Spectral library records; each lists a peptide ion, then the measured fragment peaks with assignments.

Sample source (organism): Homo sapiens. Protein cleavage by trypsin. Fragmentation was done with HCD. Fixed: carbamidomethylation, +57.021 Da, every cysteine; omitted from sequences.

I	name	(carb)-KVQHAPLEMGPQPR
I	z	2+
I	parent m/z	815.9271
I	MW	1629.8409
m/z, norm. int., assignment
110.070, 5, imm(H)
127.085, 3, 
129.101, 4, 
185.129, 6, 
209.103, 8, 
213.087, 5, 
226.155, 5, 
234.145, 7, 
243.108, 4, 
243.181, 3, a2
248.114, 3, 
249.098, 5, 
255.145, 4, y2-NH3
266.125, 5, 
271.175, 4, b2
272.171, 3, y2
284.124, 14, 
305.182, 17, 
319.151, 3, 
320.135, 4, 
337.162, 8, int. QHA
338.218, 4, 
356.229, 3, 
365.192, 3, int. VQH
371.153, 7, 
372.159, 8, 
382.208, 3, b3-NH3
393.188, 4, 
436.230, 3, int. VQHA
446.275, 4, 
464.224, 5, 
465.293, 5, 
468.245, 3, 
469.250, 4, 
491.271, 3, 
493.286, 5, 
499.251, 7, 
500.253, 8, 
517.261, 66, 
518.264, 100, 
523.194, 3, 
529.254, 4, 
536.293, 5, b4
536.330, 5, 
540.220, 3, 
554.303, 4, y5
557.245, 6, 
564.325, 13, 
579.335, 3, a5
590.305, 4, b5-NH3
607.332, 4, b5
616.815, 3, y11^2
630.347, 4, 
631.348, 12, 
671.838, 6, b12-NH3^2
685.345, 8, y6
702.384, 3, 
794.424, 18, 
807.916, 3, 
1024.524, 75, y9
1095.561, 33, y10
1232.620, 19, y11
1343.646, 3, y12-NH3
1360.678, 6, y12
END
Probability correct: 98%